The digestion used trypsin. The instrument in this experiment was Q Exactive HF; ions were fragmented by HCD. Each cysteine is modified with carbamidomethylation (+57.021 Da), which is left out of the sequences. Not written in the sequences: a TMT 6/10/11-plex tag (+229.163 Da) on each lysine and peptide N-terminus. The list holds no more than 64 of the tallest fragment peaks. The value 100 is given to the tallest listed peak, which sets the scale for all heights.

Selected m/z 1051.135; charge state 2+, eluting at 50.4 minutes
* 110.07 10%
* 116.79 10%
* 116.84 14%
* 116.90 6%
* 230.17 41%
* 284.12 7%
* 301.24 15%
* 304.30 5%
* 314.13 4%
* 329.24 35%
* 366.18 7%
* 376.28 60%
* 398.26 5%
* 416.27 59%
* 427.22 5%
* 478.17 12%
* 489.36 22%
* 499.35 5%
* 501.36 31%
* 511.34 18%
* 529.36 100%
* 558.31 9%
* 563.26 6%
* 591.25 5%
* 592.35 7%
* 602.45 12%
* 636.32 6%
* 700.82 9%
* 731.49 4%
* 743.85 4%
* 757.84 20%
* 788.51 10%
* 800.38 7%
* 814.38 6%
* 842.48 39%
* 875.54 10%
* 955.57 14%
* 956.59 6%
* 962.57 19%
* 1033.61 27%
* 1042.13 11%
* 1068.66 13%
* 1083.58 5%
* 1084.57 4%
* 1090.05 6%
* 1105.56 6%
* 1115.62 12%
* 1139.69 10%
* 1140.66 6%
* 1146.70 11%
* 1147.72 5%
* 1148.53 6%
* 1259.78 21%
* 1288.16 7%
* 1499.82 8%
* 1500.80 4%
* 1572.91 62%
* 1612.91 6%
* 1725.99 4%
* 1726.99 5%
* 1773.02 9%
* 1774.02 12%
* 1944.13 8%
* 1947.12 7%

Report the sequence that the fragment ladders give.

Precursor at m/z 1051.135 and 2+, hence neutral mass 2100.255 Da.

y series, reading in from the C-terminus, initial value water plus a proton (19.018):
y1 376.28: +357.26 = K(+229.16)
y2 489.36: +113.08 = L/I
y3 602.45: +113.09 = L/I
y4 731.49: +129.04 = E
y5 788.51: +57.02 = G
y6 875.54: +87.03 = S
y7 962.57: +87.03 = S
y8 1033.61: +71.04 = A
y9 1146.70: +113.09 = L/I
y10 1259.78: +113.08 = L/I
y 1572.91: +313.13 = a gap, not read here
y 1773.02: +200.11 = possibly L/I + S, or T + V
How far from the last y ion to MH+? 328.24 = V with the terminal +229.16

The b ions, taken from the N-terminus, build up from a proton (1.007):
b1 329.24: +328.23 = V with the terminal +229.16
b2 416.27: +87.03 = S
b3 529.36: +113.09 = L/I
b 842.48: +313.12 = a gap, not read here
b 955.57: +113.09 = L/I
b 1068.66: +113.09 = L/I
b 1139.69: +71.03 = A
b 1499.82: +360.13 = a gap, not read here
b 1612.91: +113.09 = L/I
b 1725.99: +113.08 = L/I
Difference between MH+ less water and the last b ion: 357.26 = K(+229.16)

The steps fix VSL[313.12]LLASSGELLK, where a mass stands for residues that they leave open. I and L are not distinguished.

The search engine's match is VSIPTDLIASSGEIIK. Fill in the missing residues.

- PTD: calculated 313.127, observed 313.12
The whole peptide comes to 2100.245 Da, against 2100.255 measured.

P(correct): 99%
Ions assigned: [(376.28, "y1+"), (489.36, "y2+"), (602.45, "y3+"), (731.49, "y4+"), (788.51, "y5+"), (875.54, "y6+"), (962.57, "y7+"), (1033.61, "y8+"), (1146.70, "y9+"), (1259.78, "y10+"), (1572.91, "y13+"), (1773.02, "y15+"), (329.24, "b1+"), (416.27, "b2+"), (529.36, "b3+"), (842.48, "b6+"), (955.57, "b7+"), (1068.66, "b8+"), (1139.69, "b9+"), (1499.82, "b13+"), (1612.91, "b14+"), (1725.99, "b15+"), (398.26, "b2-H2O+"), (511.34, "b3-H2O+"), (301.24, "a1+"), (501.36, "a3+"), (1042.13, "precursor-H2O++"), (314.13, "internal PTD"), (427.22, "internal IPTD"), (230.17, "tag ion"), (1726.99, "b15+ iso1"), (1774.02, "y15+ iso1")]